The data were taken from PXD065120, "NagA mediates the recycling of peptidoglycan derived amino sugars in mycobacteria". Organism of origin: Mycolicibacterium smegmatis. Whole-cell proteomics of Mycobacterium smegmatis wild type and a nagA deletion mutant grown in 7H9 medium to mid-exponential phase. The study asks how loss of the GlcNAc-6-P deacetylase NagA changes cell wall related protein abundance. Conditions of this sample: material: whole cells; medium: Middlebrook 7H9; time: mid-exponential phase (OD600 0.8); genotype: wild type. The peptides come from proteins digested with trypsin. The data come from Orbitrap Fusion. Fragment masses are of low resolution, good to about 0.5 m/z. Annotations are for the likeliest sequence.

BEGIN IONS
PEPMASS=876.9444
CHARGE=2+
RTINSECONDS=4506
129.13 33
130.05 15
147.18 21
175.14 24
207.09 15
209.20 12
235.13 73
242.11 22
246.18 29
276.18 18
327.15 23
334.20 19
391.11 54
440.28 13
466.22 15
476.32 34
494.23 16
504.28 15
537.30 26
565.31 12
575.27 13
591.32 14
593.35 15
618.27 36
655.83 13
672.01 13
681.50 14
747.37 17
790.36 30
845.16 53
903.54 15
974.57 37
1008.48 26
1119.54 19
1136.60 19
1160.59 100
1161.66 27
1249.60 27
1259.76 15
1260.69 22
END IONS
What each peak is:
175.14: y1+
242.11: b3-H2O+
466.22: a5+
476.32: b5-H2O+
494.23: b5+
565.31: a6+
575.27: b6-H2O+
593.35: b6+
618.27: y5+
747.37: y13++
790.36: y7+
903.54: y8+
974.57: y9+
1160.59: y10+
1161.66: y10+ 13C
1259.76: y11+
Top hit: TSAPHVWAIGDVASWR, probability 99%
Modifications: none | Calculated mass: 1751.8744 Da | Cleavages seen: 8 of 15 | Source protein: FAD-dependent pyridine nucleotide-disulfide oxidoreductase (MSMEI_1381, I7G5J6) | Location: 268-283 | Observed mass: 1751.874 Da